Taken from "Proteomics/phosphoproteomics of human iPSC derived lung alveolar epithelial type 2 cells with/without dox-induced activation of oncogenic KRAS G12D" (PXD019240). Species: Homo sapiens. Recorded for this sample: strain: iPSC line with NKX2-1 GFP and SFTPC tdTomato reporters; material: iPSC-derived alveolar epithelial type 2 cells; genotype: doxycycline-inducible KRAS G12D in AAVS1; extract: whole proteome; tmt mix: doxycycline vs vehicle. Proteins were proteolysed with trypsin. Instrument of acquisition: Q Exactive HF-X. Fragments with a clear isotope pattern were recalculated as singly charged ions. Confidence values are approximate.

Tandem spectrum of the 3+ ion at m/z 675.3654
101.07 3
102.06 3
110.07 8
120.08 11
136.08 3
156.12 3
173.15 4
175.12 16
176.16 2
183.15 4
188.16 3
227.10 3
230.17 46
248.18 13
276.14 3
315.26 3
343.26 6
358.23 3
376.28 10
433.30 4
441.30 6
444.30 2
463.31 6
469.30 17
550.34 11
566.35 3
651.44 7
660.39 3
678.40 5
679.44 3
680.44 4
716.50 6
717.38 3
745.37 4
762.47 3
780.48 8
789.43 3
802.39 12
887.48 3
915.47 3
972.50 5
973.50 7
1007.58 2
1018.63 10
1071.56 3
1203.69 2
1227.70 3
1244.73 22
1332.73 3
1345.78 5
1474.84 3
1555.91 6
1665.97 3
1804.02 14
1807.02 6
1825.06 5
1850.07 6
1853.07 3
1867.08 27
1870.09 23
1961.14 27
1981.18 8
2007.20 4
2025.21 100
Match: (+229.16)-QSNGEGIGVFQQSSK(+229.16)
Estimated probability: 90%
Other candidates: none close
Theoretical neutral mass: 2023.0740 Da
Fragment ions:
101.07 → immonium Q
102.06 → immonium E
120.08 → immonium F
230.17 → whole tag
358.23 → b1
376.28 → y1
463.31 → y2
550.34 → y3
660.39 → y4-H2O
678.40 → y4
745.37 → b5
789.43 → y5-NH3
802.39 → b6
887.48 → a7
915.47 → b7
972.50 → b8
1071.56 → b9